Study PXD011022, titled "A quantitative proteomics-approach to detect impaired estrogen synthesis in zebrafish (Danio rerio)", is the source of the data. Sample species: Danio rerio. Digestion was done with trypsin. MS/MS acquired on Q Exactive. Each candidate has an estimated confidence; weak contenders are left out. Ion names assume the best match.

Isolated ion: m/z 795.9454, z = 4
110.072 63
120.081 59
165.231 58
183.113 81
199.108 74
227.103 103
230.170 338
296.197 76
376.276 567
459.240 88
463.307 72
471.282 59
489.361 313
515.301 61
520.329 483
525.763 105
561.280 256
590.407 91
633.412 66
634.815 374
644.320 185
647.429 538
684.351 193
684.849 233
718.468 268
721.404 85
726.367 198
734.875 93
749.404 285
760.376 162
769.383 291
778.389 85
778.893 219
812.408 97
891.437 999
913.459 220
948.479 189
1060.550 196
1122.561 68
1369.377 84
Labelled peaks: 376.276 = y1+ +K(+229.16), 489.361 = y2+ +L, 590.407 = y3+ +T, 647.429 = y4+ +G, 718.468 = y5+ +A, 459.240 = b2+ +(+229.16)-ND, 644.320 = b4+ +AN, 812.408 = b6+ +PA, 913.459 = b7+ +T, 525.763 = b8++ +H, 561.280 = b9++ +A, 634.815 = b10++ +F, 684.351 = b11++ +V, 734.875 = b12++ +T, 778.389 = b13++ +S, 891.437 = b15++ +PE, 726.367 = b12-NH3++, 769.383 = b13-H2O++, 199.108 = int(PE-CO), 227.103 = int(PE), 110.072 = immonium H, 120.081 = immonium F, 230.170 = whole tag, 684.849 = b11++ isotope
Best hit: (+229.16)-NDANPATHAFVTSPEIVTALAIAGTLK(+229.16)
Certainty: high, 99%
Alternative assignments: none found
Protein: Aconitate hydratase, mitochondrial (aco2, Q6PEI6)
Species: Danio rerio
Precursor neutral mass: 3179.752 Da
Likely also present: (+229.16)-IGDSFPVDPNNTESLVQTAMTTLGSK(+229.16) (4+, m/z 795.91): 463.307 = y2+, 515.301 = b3+, 520.329 = y3+, 633.412 = y4+, 749.404 = b5+, 1060.550 = b8+